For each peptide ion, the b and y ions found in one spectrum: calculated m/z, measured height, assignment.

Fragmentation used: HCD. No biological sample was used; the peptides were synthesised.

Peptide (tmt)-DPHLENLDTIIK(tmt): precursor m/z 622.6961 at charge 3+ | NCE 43
290.158 490 b3++
345.197 999 b1
346.700 110 b4++
376.276 450 y1
411.221 180 b5++
442.250 230 b2
468.243 170 b6++
489.360 470 y2
524.785 30 b7++
579.309 480 b3
582.298 50 b8++
602.444 120 y3
692.393 40 b4
703.492 130 y4
818.518 100 y5
821.435 30 b5
931.603 20 y6
935.478 20 b6
1045.646 20 y7
1174.688 10 y8

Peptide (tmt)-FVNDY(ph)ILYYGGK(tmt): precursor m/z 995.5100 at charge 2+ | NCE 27
376.276 250 y1
377.239 699 b1
433.297 290 y2
476.307 849 b2
490.319 959 y3
590.350 240 b3
653.382 779 y4
705.377 999 b4
816.445 500 y5
929.529 340 y6
948.407 210 b5
1042.613 180 y7
1061.491 300 b6
1174.575 380 b7
1285.643 440 y8
1337.638 250 b8
1400.670 150 y9
1500.701 240 b9
1514.713 270 y10
1613.781 110 y11
1614.744 300 b11

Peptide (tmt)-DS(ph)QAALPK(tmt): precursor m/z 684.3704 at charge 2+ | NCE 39
345.197 280 b1
376.276 150 y1
473.328 999 y2
512.195 30 b2
586.413 110 y3
657.450 80 y4
711.291 50 b4
728.487 50 y5
782.328 70 b5
856.545 20 y6
895.412 30 b6

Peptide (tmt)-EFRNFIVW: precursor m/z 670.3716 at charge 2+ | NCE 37
205.097 390 y1
304.166 210 y2
359.213 140 b1
388.716 310 b4++
462.250 729 b5++
506.281 60 b2
518.792 999 b6++
568.327 589 b7++
662.382 70 b3
834.462 80 y6
923.494 220 b5
981.531 440 y7
1036.578 370 b6
1135.646 140 b7

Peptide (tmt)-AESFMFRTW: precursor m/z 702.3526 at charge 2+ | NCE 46
205.097 280 y1
301.207 310 b1
306.145 130 y2
430.250 470 b2
462.246 30 y3
517.282 959 b3
549.784 30 b7++
609.314 100 y4
664.350 999 b4
795.391 370 b5
942.459 60 b6
974.455 100 y7

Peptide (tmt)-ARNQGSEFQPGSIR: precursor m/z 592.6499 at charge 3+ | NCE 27
175.119 350 y1
229.158 50 b2++
265.158 150 y5++
286.179 110 b3++
288.203 30 y2
350.209 50 b4++
378.719 70 b5++
422.235 60 b6++
432.257 40 y4
486.757 440 b7++
529.309 639 y5
560.291 220 b8++
624.320 999 b9++
657.368 110 y6
701.357 100 b11++
744.873 220 b12++
801.415 100 b13++
804.436 130 y7
933.479 30 y8
1020.511 20 y9
1077.532 30 y10
1119.574 20 b8

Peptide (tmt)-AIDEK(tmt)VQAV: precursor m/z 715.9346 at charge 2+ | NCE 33
301.207 220 b1
317.182 20 y3
414.291 140 b2
508.313 230 b5++
529.318 470 b3
557.847 430 b6++
621.877 999 b7++
657.395 689 b8++
658.361 120 b4
773.508 100 y5
902.551 270 y6
1015.619 20 b5
1017.578 100 y7
1114.687 30 b6
1130.662 120 y8

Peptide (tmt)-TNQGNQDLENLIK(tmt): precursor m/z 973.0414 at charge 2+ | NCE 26
331.218 140 b1
376.276 999 y1
445.261 120 b2
489.360 280 y2
573.319 190 b3
602.444 130 y3
630.341 80 b4
716.487 260 y4
744.384 100 b5
807.936 20 y12++
845.529 110 y5
872.442 110 b6
958.613 480 y6
987.469 539 b7
1073.640 110 y7
1100.553 100 b8
1201.699 60 y8
1229.596 190 b9
1343.639 110 b10
1372.763 120 y10
1456.723 200 b11
1500.822 30 y11
1569.807 300 b12

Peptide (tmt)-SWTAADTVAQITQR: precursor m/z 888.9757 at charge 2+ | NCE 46
175.119 689 y1
303.178 150 y2
317.202 999 b1
404.225 130 y3
503.282 380 b2
517.309 80 y4
587.315 30 y11++
604.329 450 b3
645.368 50 y5
675.366 450 b4
716.405 80 y6
746.403 210 b5
815.473 50 y7
861.430 639 b6
916.521 250 y8
962.478 240 b7
1031.548 30 y9
1061.547 50 b8
1102.585 30 y10
1132.584 30 b9
1173.622 30 y11
1274.670 20 y12